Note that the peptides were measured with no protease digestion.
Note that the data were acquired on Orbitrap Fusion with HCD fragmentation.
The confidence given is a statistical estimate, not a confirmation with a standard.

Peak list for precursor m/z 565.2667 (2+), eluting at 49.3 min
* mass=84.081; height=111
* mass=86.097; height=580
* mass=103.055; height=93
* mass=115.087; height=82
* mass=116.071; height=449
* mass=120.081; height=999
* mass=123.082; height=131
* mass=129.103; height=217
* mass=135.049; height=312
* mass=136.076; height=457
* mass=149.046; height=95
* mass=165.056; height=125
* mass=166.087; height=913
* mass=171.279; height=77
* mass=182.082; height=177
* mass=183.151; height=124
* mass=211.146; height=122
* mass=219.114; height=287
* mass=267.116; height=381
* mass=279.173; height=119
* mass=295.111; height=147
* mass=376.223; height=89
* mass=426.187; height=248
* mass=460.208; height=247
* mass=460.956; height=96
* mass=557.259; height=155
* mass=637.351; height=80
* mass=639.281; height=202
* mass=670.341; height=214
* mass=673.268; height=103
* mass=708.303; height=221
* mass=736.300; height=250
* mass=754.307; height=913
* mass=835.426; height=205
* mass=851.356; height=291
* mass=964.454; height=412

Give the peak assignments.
{"166.087": "y1", "279.173": "y2", "376.223": "y3", "835.426": "y7", "295.111": "b2", "639.281": "b5", "754.307": "b6", "851.356": "b7", "426.187": "b7^2+", "964.454": "b8", "736.300": "b6-H2O", "267.116": "a2", "183.151": "internal PL-CO", "211.146": "internal PL", "460.208": "internal KSED", "84.081": "imm. K-NH3", "86.097": "imm. L/I", "120.081": "imm. F", "136.076": "imm. Y"}

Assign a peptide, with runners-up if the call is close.
YMKSEDPLF 0.99